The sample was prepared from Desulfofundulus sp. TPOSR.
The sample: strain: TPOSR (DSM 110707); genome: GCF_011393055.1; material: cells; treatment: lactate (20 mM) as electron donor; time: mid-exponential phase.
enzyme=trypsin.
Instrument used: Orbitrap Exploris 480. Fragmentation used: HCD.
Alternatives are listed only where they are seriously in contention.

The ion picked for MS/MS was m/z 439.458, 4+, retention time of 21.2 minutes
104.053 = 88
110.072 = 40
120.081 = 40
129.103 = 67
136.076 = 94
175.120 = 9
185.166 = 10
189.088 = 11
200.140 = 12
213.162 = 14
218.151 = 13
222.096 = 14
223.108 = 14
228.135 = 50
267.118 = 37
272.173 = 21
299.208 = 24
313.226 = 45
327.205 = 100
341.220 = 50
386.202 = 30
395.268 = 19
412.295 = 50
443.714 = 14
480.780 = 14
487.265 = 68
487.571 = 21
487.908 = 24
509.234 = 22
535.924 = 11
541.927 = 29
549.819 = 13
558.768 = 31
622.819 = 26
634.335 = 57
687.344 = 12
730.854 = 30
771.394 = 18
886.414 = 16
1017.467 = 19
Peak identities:
mz,ion
175.120,y1 +R
272.173,y2 +P
487.265,y4 +TN
634.335,y5 +F
771.394,y6 +H
386.202,y6^2
886.414,y7 +D
443.714,y7^2
1017.467,y8 +M
509.234,y8^2
558.768,y9^2 +V
622.819,y10^2 +K
687.344,y11^2 +E
730.854,y12^2 +S
487.571,y12^3
541.927,y13^3 +Y
267.118,a2
104.053,immonium M
110.072,immonium H
120.081,immonium F
136.076,immonium Y
487.908,y12^3 iso1
Leading candidate: MYSEKVMDHFTNPR
Reliability: secure
Molecular formula: C76H115N21O23S2
Intensity explained: 58%
Bonds covered: 12 of 13
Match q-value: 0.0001
Precursor neutral mass: 1753.803 Da